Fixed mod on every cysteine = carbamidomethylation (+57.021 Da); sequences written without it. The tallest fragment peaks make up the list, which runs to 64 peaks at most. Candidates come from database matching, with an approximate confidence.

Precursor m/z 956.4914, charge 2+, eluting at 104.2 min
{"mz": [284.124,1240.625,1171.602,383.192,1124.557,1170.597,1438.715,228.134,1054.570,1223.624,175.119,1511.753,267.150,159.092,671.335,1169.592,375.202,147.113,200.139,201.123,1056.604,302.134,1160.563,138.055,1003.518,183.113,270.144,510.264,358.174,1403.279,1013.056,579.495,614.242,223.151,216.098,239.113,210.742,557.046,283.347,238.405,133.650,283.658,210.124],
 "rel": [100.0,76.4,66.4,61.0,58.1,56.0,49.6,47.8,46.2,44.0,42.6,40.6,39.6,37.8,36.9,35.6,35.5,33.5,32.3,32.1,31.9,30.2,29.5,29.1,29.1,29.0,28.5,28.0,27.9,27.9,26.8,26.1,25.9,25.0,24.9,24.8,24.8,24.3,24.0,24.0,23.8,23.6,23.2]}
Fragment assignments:
175.119	y1
1124.557	y9
1223.624	y10
1438.715	y12
228.134	b2
375.202	b3
210.124	b2-H2O
358.174	b3-NH3
200.139	a2
Putative IDs:
- QVFVSQVTTETEFLQR | probable
Chemical formula: C85H134N22O28 | Mass error: -2.9 ppm | Share of listed intensity explained: 23% | Observed mass: 1910.968 Da | Stretches of unproven order: Q1-V2, S5-Q6, T8-Q15

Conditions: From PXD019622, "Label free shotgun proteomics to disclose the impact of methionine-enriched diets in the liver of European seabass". The sample was sourced from Dicentrarchus labrax. Sample conditions: material: liver; time: 85 days of feeding. Proteolysis was carried out with trypsin. The spectra were recorded on Q Exactive.